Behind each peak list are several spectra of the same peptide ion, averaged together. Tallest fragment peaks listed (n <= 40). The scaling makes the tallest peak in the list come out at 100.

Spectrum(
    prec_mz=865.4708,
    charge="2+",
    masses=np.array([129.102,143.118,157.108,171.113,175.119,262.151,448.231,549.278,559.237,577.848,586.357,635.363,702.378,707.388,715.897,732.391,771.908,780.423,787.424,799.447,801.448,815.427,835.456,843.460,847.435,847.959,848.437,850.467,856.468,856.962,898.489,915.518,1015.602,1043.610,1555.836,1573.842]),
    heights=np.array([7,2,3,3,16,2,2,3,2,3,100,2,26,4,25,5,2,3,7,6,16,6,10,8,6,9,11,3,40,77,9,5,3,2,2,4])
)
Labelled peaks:
y(1) 175.119
y(2) 262.151
y(3) 448.231
y(4) 549.278
y(7) 915.518
y(8) 1043.610
y(9)²⁺ 586.357
y(12)²⁺ 715.897
y(13)²⁺ 780.423
b(2) 171.113
b(6) 559.237
b(8) 815.427
b(14) 1555.836
y(1)-H2O 157.108
y(7)-NH3 898.489
y(9)-NH3²⁺ 577.848
y(10)-NH3²⁺ 635.363
y(12)-NH3²⁺ 707.388
y(13)-NH3²⁺ 771.908
a(2) 143.118
a(8) 787.424
p-H2O²⁺ 856.468
p-NH3²⁺ 856.962
First choice: AVESGDKKPLRTWSR
Assignment confidence: 99%
Modified residues: none | Chemical formula: C75H124N24O23 | Cleavages seen: 9 of 14 | From protein: Small ribosomal subunit protein uS19 (rpsS, P0A7U3) | Location: 22-36

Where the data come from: The sample was obtained from Escherichia coli. The fragmentation method was HCD.